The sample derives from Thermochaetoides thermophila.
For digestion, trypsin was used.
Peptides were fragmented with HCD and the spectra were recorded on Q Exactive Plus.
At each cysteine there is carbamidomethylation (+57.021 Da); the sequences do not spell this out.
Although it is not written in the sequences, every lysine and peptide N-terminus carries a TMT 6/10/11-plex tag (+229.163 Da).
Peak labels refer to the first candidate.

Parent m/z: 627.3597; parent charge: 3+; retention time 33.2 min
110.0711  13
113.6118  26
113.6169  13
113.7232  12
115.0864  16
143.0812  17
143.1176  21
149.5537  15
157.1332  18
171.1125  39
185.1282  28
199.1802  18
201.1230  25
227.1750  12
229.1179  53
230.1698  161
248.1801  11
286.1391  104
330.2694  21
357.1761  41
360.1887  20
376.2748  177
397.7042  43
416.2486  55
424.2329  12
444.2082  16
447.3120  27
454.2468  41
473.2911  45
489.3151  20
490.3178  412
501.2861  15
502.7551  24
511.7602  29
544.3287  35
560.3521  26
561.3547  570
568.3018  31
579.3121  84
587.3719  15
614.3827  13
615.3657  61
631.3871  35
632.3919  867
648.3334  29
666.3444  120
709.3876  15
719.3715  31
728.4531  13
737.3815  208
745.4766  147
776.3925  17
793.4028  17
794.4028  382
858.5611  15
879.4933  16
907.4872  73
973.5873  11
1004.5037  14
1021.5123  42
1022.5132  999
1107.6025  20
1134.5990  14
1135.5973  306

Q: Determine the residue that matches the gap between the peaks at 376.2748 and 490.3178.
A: Gap 114.0430: asparagine (N), residue mass 114.0429.

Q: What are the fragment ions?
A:
y1: 376.27
y2: 490.32
y3: 561.35
y4: 632.39
y5: 745.48
y6: 858.56
y7: 973.59
b1: 416.25
b2: 579.31
b3: 666.34
b4: 737.38
b5: 794.40
b6: 907.49
b7: 1022.51
b8: 1135.60
y2-NH3: 473.29
y3-NH3: 544.33
y4-H2O: 614.38
y4-NH3: 615.37
y5-NH3: 728.45
b3-H2O: 648.33
b4-H2O: 719.37
b5-H2O: 776.39
b7-H2O: 1004.50
a4: 709.39
a6: 879.49
a8: 1107.60
int(AA-CO): 115.09
int(AA): 143.08
int(GL-CO): 143.12
int(IA-CO): 157.13
int(GL): 171.11
int(IA): 185.13
int(LI-CO): 199.18
int(LD-CO): 201.12
int(LI): 227.18
int(LD): 229.12
int(GLD): 286.14
int(AGLD): 357.18
whole tag: 230.17

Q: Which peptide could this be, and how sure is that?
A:
  WYSAGLDLIAANK	almost certain

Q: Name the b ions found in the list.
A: b1, b2, b3, b4, b5, b6, b7 and b8.

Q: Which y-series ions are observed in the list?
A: y1, y2, y3, y4, y5, y6 and y7.

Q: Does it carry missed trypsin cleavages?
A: No site was missed.

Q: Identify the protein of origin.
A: UDP-N-acetylglucosamine diphosphorylase (CTHT_0058610, G0SCW5, Chaetomium thermophilum), residues 98 to 110.